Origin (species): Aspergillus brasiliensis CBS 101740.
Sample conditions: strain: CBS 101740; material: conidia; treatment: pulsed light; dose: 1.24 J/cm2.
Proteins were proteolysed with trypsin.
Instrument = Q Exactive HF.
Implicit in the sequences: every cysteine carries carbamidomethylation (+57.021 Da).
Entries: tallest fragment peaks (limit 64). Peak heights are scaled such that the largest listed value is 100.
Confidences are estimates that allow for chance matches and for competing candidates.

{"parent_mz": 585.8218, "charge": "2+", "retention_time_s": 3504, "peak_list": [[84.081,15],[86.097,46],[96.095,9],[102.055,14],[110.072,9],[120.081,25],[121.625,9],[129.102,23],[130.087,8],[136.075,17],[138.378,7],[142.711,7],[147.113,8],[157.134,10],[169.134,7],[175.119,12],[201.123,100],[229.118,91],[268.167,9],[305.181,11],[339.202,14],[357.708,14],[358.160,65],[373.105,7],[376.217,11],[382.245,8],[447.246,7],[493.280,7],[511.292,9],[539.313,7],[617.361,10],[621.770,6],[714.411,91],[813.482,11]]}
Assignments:
84.081 immonium K-NH3
86.097 immonium L/I
102.055 immonium E
129.102 y(1)-H2O
130.087 y(1)-NH3
147.113 y(1)
201.123 a(2)
229.118 b(2)
268.167 PGL internal
305.181 y(3)
339.202 PGLA internal
357.708 y(8)(2+)
358.160 b(3)
376.217 y(4)
617.361 y(7)
714.411 y(8)
813.482 y(9)
Call: DLEVPGLAATGK
Match confidence: 99%
Modified residues: none
Elemental formula: C51H87N13O18
Monoisotopic mass: 1169.6292 Da
Mass error: -0.1 ppm
Intensity explained: 77%
Cleavages seen: 7 of 11
From protein: Uncharacterized protein (ASPBRDRAFT_121367, A0A1L9UNT1)
Organism: Aspergillus brasiliensis
Stretches of unproven order: D1-L2, G6-A8, T10-G11